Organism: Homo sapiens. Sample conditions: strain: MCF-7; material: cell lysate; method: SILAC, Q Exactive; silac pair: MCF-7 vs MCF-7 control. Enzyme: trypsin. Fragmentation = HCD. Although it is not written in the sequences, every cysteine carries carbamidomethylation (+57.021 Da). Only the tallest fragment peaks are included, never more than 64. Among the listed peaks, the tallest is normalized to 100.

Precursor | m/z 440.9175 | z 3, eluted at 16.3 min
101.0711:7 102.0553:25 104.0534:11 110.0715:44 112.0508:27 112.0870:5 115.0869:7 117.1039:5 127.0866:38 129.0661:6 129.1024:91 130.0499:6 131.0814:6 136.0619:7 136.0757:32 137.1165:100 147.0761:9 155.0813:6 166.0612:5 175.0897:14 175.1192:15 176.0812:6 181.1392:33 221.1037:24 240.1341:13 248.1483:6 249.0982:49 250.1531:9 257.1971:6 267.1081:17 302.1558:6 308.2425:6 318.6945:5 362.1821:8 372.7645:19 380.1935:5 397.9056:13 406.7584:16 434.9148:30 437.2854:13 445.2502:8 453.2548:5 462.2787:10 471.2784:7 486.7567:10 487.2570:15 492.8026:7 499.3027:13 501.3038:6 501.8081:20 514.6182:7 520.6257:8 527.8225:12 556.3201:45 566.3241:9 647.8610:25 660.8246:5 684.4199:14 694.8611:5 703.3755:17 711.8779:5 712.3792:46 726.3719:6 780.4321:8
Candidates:
1. EHLEKKGPQVR	0.99
Error: -0.2 ppm | Backbone bonds with an ion: 8 of 10 | Taxon: Homo sapiens | Observed mass: 1319.731 Da | Stretches of unproven order: P8-V10
Ions assigned:
101.0711,imm. Q
102.0553,a1
110.0715,imm. H
112.0870,imm. R-NH3
175.1192,y1
249.0982,b2-H2O
250.1531,y4++
267.1081,b2
362.1821,b3-H2O
380.1935,b3
397.9056,y10+++
406.7584,y7++
434.9148,prec-H2O+++
462.2787,y8-H2O++
471.2784,y8++
499.3027,y4
527.8225,y9++
556.3201,y5
684.4199,y6